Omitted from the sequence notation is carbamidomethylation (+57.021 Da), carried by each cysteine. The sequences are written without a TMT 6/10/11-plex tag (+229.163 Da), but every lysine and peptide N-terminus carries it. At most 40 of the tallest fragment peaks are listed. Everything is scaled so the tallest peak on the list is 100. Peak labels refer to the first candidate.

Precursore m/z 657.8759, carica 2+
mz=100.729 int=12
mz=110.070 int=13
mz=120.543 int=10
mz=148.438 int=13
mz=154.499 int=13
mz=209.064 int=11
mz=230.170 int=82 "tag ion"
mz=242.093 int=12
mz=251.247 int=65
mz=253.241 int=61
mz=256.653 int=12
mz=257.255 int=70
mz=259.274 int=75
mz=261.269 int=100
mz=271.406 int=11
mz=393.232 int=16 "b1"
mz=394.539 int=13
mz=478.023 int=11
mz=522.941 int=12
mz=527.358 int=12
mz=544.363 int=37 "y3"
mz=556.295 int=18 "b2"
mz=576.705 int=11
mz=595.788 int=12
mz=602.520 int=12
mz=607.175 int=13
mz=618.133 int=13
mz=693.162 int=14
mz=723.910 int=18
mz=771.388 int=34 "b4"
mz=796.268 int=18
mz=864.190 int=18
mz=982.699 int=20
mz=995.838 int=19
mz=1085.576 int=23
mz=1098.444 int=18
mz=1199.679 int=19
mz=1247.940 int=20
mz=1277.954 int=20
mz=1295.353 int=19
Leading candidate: YYTNPAK (85%) or something unlisted (15%)
Modified residues: only the fixed ones
Elemental formula: C56[13C]8H97N11[15N]2O16
Intensity explained: 19%
Backbone bonds with an ion: 3 of 6
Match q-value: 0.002
Species: Mytilus galloprovincialis
Residues whose order the peaks leave open: T3-N4, P5-K7

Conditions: Source species: Mytilus galloprovincialis. Sample details: run type: fraction series; material: gills; mixed conditions: control, solvent control (acetone) and TDCPP 10 µg/L at 7 and 28 days; extract: high pH reversed-phase peptide fraction; fraction: fraction 8. enzyme=trypsin. Measurements were performed with LTQ Orbitrap Elite as the instrument.